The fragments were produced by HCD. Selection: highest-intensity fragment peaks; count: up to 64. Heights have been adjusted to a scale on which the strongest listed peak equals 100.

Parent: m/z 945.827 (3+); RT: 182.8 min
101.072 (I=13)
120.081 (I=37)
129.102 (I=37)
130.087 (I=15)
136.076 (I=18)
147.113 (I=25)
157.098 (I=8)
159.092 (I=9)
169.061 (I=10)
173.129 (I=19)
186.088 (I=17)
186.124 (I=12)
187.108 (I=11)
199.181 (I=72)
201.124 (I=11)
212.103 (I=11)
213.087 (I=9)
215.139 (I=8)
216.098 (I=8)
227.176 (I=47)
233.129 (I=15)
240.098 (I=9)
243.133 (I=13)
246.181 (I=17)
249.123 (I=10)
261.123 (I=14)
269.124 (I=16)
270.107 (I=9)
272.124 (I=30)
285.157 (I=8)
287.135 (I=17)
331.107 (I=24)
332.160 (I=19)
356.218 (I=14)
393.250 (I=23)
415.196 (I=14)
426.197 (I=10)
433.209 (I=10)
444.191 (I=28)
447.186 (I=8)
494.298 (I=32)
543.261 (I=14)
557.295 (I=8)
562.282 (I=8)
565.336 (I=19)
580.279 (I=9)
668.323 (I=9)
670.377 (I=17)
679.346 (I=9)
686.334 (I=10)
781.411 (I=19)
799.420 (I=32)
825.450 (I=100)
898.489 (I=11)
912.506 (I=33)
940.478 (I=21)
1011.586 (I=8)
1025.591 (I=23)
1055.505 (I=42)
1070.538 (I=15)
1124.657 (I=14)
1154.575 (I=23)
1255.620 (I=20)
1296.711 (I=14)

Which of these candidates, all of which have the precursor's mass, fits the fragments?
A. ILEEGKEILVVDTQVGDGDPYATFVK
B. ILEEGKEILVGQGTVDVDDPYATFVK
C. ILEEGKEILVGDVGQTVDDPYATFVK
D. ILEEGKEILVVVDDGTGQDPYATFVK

Answer: C (ILEEGKEILVGDVGQTVDDPYATFVK). Matching b and y ions: 14 for A, 16 for B, 18 for C and 14 for D.

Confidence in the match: firm, 99%
Identified fragments: 101.072 immonium Q | 120.081 immonium F | 129.102 y1-H2O | 130.087 y1-NH3 | 136.076 immonium Y | 147.113 y1 | 157.098 int. VG | 173.129 int. TV-CO | 186.088 int. GQ | 186.124 int. GK | 199.181 a2 | 201.124 int. TV | 213.087 int. DP | 215.139 int. LE-CO | 227.176 b2 | 233.129 int. PY-CO | 243.133 int. LE | 246.181 y2 | 249.123 int. TF | 261.123 int. PY | 269.124 int. GQT-H2O | 272.124 int. VGD | 285.157 int. VGQ | 287.135 int. GQT | 332.160 int. PYA | 356.218 b3 | 393.250 y3 | 433.209 int. PYAT | 447.186 int. DPYA | 494.298 y4 | 565.336 y5 | 580.279 int. PYATF | 670.377 b6 | 679.346 int. PYATFV | 781.411 b7-H2O | 799.420 b7 | 825.450 y7 | 912.506 b8 | 940.478 y8 | 1025.591 b9 | 1055.505 y9 | 1124.657 b10 | 1154.575 y10 | 1255.620 y11 | 1296.711 b12